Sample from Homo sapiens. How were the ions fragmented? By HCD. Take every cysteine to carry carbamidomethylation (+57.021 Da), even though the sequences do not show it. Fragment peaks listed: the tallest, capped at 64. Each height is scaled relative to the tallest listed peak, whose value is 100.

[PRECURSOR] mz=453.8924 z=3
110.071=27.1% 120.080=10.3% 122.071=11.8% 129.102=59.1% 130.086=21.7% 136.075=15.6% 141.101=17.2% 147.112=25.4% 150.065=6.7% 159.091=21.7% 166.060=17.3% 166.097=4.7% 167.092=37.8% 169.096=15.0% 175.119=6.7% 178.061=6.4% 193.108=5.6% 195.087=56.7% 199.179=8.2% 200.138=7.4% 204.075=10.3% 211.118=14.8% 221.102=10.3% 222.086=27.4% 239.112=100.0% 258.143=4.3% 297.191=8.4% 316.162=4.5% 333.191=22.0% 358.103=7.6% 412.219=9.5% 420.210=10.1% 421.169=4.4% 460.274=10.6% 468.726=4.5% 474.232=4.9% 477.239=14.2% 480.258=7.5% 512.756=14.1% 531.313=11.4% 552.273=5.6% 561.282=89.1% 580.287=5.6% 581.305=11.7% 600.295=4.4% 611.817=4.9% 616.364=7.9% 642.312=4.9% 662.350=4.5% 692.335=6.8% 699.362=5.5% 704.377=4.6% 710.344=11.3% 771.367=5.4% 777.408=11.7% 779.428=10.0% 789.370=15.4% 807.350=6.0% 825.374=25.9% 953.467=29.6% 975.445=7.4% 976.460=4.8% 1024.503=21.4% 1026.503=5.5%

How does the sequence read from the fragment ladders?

The precursor m/z of 453.8924 at charge 3+ translates to a neutral mass of 1358.655 Da.

y series, read from the C-terminus, beginning at water plus a proton (19.018):
y1 147.112: +128.094 = K
y2 333.191: +186.079 = W
y3 480.258: +147.067 = F
y4 581.305: +101.047 = T
y5 710.344: +129.039 = E
y6 825.374: +115.030 = D
y7 953.467: +128.093 = K
y8 1024.503: +71.036 = A
Step from the final y ion to the whole peptide (MH+): 335.16 = residues left unassigned

Result: <335.16>AKDETFWK, incomplete where a mass is shown.

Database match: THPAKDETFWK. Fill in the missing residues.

Gap 335.16 -> THP (335.159)
The whole peptide comes to 1358.662 Da, against 1358.655 measured.

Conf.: 99%
Marked peaks:
b2	239.112
y9²⁺	561.282
y1-H2O	129.102
y7	953.467
H immonium	110.071
y6	825.374
y1	147.112
y2	333.191
y1-NH3	130.086
W immonium	159.091
y8	1024.503
int(PA-CO)	141.101
int(PA)	169.096
a2	211.118
y7²⁺	477.239
y8²⁺	512.756
y4	581.305
y5	710.344
b2-H2O	221.102
F immonium	120.080
y10³⁺	420.210
int(PAKD)	412.219
int(PAK)	297.191
y3	480.258
int(AK)	200.138
y5-H2O	692.335
y9-H2O²⁺	552.273
y7-NH3²⁺	468.726
y2-NH3	316.162